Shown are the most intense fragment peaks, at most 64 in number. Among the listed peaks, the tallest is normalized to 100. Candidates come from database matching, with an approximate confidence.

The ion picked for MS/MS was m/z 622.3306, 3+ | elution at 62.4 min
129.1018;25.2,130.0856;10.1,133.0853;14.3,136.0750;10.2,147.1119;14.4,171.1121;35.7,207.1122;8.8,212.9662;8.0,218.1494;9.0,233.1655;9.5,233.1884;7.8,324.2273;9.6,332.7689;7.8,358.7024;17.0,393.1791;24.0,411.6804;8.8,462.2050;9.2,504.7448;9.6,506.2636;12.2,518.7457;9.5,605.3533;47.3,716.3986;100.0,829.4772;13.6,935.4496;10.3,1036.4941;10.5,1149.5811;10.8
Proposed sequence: TPTDIHEEIIPLLMDK - 90%
Precursor error: +2.6 ppm; Share of listed intensity explained: 67%; Cleavages seen: 6 of 15; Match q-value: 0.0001; From protein: DNA polymerase alpha catalytic subunit A (POL1, P13382); Location: 402-417; Protein's organism: Saccharomyces cerevisiae
Peaks accounted for:
* 147.1119 = y1
* 393.1791 = y3
* 506.2636 = y4
* 716.3986 = y6
* 358.7024 = y6^2+
* 829.4772 = y7
* 462.2050 = b8^2+
* 1036.4941 = b9
* 518.7457 = b9^2+
* 1149.5811 = b10
* 129.1018 = y1-H2O
* 130.0856 = y1-NH3
* 171.1121 = a2
* 324.2273 = int IIP

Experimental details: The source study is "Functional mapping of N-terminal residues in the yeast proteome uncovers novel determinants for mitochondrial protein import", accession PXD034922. The sample is from Saccharomyces cerevisiae. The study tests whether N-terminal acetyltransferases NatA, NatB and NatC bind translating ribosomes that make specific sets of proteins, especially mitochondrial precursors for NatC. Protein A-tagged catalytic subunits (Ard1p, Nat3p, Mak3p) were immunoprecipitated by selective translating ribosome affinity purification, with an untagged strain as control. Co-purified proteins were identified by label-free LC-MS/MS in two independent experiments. Recorded for this sample: strain: BY4741; material: cells; genotype: ARD1-protein A tagged; treatment: bait Ard1p (NatA); extract: IgG affinity purification of translating ribosomes (sel-TRAP). Protein digestion was performed with trypsin. Data were collected with HCD fragmentation on Q Exactive.